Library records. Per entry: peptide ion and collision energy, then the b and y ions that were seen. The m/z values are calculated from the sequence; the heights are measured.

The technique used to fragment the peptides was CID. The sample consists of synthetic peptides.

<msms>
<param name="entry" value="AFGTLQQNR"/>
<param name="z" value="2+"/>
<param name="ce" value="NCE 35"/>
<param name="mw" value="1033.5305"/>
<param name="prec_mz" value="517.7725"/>
<mz>175.119 219.113 273.143 276.134 289.162 329.685 377.182 380.209 408.720 417.220 482.254 490.266 545.279 618.325 658.363 746.383 759.411 816.432 860.426</mz>
<intensity>40 230 20 80 190 50 180 50 549 450 270 320 789 190 579 90 130 999 60</intensity>
<label>"y1" "b2" "y4²⁺" "b3" "y2" "y5²⁺" "b4" "y6²⁺" "y7²⁺" "y3" "y8²⁺" "b5" "y4" "b6" "y5" "b7" "y6" "y7" "b8"</label>
</msms>

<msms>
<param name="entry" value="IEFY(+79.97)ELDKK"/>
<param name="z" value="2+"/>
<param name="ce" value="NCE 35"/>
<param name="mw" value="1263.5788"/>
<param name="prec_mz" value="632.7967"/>
<mz>243.134 275.208 390.202 503.319 511.733 576.255 762.275 875.359 990.386 1022.459 1118.481 1151.502</mz>
<intensity>210 330 110 80 809 200 80 330 569 999 60 40</intensity>
<label>"b2" "y2" "b3" "y4" "y7²⁺" "y8²⁺" "b5" "b6" "b7" "y7" "b8" "y8"</label>
</msms>

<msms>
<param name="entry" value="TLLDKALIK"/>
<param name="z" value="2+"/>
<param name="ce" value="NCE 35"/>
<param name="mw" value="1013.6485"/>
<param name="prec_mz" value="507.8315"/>
<mz>147.113 215.139 260.197 328.223 373.281 400.766 443.250 444.318 457.308 571.345 572.413 642.382 687.440 755.466 800.524 868.550</mz>
<intensity>30 300 40 40 30 649 80 110 200 20 210 30 380 120 999 190</intensity>
<label>"y1" "b2" "y2" "b3" "y3" "y7²⁺" "b4" "y4" "y8²⁺" "b5" "y5" "b6" "y6" "b7" "y7" "b8"</label>
</msms>

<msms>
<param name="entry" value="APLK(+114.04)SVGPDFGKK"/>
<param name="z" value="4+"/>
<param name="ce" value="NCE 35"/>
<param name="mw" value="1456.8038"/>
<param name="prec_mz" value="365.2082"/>
<mz>147.113 169.097 198.780 231.131 240.152 250.138 262.663 282.181 283.161 297.666 306.179 312.171 332.229 346.192 355.713 374.703 384.224 392.884 424.237 430.579 437.907 462.930 467.753 479.298 490.264 524.319 588.822 594.325 611.351 710.420 748.399</mz>
<intensity>180 110 60 50 539 60 330 120 110 100 130 80 230 999 410 999 40 250 430 559 40 400 889 130 260 110 20 60 30 20 50</intensity>
<label>"y1" "b2" "y5³⁺" "y6³⁺" "y4²⁺" "y7³⁺" "b4²⁺" "b3" "y8³⁺" "y5²⁺" "b5²⁺" "y9³⁺" "y3" "y6²⁺" "b6²⁺" "y7²⁺" "b7²⁺" "y10³⁺" "y8²⁺" "y11³⁺" "b12³⁺" "y12³⁺" "y9²⁺" "y4" "b9²⁺" "b4" "y10²⁺" "y5" "b5" "b6" "y7"</label>
</msms>

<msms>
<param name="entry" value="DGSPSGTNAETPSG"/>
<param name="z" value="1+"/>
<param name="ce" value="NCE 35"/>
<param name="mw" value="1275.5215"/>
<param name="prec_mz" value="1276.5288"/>
<mz>675.294 716.285 776.342 787.322 833.364 916.364 920.396 1017.448 1104.480 1114.465 1161.502 1201.497</mz>
<intensity>30 20 10 60 40 170 10 999 50 20 20 60</intensity>
<label>"y7" "b8" "y8" "b9" "y9" "b10" "y10" "y11" "y12" "b12" "y13" "b13"</label>
</msms>

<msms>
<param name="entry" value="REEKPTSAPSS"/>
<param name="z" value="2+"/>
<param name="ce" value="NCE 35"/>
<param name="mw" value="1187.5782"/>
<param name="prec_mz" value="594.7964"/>
<mz>193.082 286.151 290.135 361.172 371.198 387.703 415.194 448.204 450.233 498.759 516.746 542.275 543.289 640.341 646.304 774.399 828.421 899.458 903.442 1032.484 1083.543</mz>
<intensity>20 40 430 70 30 10 70 10 20 170 150 190 250 40 170 40 40 999 30 20 50</intensity>
<label>"y2" "b2" "y3" "y4" "b6²⁺" "y8²⁺" "b3" "y5" "b8²⁺" "b9²⁺" "y10²⁺" "b10²⁺" "b4" "b5" "y7" "y8" "b7" "b8" "y9" "y10" "b10"</label>
</msms>

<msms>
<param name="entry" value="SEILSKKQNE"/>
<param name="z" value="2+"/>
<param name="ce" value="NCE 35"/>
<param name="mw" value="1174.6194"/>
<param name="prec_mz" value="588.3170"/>
<mz>217.082 262.103 330.166 367.196 390.162 423.738 443.250 457.769 480.280 514.790 518.257 544.801 646.352 733.384 786.472 846.468 914.531 959.552</mz>
<intensity>450 40 619 50 20 310 80 50 999 150 260 110 180 609 60 589 60 160</intensity>
<label>"b2" "y2" "b3" "y6²⁺" "y3" "y7²⁺" "b4" "b8²⁺" "y8²⁺" "b9²⁺" "y4" "y9²⁺" "y5" "y6" "b7" "y7" "b8" "y8"</label>
</msms>

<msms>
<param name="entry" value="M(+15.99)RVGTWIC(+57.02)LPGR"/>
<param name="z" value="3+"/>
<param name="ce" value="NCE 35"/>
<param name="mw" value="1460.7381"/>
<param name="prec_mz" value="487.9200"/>
<mz>165.100 175.119 221.642 230.620 232.140 301.658 329.193 358.200 374.184 403.212 430.726 442.277 451.239 460.234 501.763 510.741 561.281 567.283 579.808 602.308 615.810 644.320 657.859 715.392 747.361 860.445 1020.475</mz>
<intensity>20 20 30 20 20 190 460 220 160 20 569 340 70 50 110 370 40 420 20 999 20 20 30 80 260 130 20</intensity>
<label>"y3²⁺" "y1" "y4²⁺" "b4²⁺" "y2" "y5²⁺" "y3" "y6²⁺" "b6²⁺" "b3" "b7²⁺" "y4" "y7²⁺" "b4" "y8²⁺" "b8²⁺" "b5" "b9²⁺" "y10²⁺" "y5" "b10²⁺" "b11²⁺" "y11²⁺" "y6" "b6" "b7" "b8"</label>
</msms>

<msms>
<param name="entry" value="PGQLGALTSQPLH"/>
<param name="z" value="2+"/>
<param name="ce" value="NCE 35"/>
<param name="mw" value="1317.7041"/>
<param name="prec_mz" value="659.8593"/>
<mz>269.161 283.140 341.680 366.214 396.224 398.222 433.740 453.246 462.251 494.272 518.793 524.283 581.304 582.822 611.333 637.367 682.352 738.414 795.436 825.446 866.473 923.495 953.505 1036.579 1050.558 1163.642 1164.637 1221.659</mz>
<intensity>70 280 30 410 180 30 40 90 60 60 40 190 490 140 509 999 569 130 340 60 140 529 250 180 20 300 90 10</intensity>
<label>"y2" "b3" "y6²⁺" "y3" "b4" "y7²⁺" "y8²⁺" "b5" "y9²⁺" "y4" "y10²⁺" "b6" "y5" "y11²⁺" "y12²⁺" "b7" "y6" "b8" "y7" "b9" "y8" "y9" "b10" "y10" "b11" "b12" "y11" "y12"</label>
</msms>